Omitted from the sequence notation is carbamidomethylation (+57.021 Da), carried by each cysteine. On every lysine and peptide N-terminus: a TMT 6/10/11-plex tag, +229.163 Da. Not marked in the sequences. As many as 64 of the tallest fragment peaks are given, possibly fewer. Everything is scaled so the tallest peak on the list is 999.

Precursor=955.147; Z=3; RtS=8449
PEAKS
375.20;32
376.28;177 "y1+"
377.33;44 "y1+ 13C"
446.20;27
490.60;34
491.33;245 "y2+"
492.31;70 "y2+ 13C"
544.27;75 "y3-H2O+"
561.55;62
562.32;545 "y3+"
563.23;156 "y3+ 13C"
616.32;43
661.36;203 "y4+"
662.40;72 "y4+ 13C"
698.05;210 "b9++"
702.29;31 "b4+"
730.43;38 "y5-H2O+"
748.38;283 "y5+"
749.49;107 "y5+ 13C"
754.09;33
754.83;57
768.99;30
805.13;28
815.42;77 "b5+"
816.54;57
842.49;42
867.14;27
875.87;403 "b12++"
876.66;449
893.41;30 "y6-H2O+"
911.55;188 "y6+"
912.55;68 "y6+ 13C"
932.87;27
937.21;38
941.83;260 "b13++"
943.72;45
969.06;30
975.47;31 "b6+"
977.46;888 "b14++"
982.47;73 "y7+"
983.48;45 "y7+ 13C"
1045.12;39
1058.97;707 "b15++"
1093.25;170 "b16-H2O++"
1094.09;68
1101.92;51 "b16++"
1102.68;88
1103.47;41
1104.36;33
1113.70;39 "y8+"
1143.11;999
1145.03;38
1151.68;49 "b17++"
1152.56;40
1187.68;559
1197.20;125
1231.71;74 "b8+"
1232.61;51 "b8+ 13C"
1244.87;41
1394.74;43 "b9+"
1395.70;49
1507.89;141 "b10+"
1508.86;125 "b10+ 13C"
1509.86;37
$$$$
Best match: LACQLCQQYINEMAYSVADK
Probability correct: 0.99
Explained intensity: 64% | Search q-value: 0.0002 | Protein: T-complex protein 1 subunit eta (PAPYR_10108, A0ABQ8U6R9) | Location: 105-124 | Neutral mass: 2862.419 Da

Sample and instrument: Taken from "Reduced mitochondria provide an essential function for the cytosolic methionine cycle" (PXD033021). The sample was obtained from Paratrimastix pyriformis. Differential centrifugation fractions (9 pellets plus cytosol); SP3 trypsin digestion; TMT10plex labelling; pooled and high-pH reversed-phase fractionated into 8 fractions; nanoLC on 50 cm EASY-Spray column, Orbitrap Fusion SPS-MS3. The sample: material: cells; tmt channels: differential centrifugation subcellular fractions (LOPIT). Digestion protease: trypsin. Data were collected with CID fragmentation on Orbitrap Fusion. Fragments were measured at unit resolution, so match them within 0.5 m/z.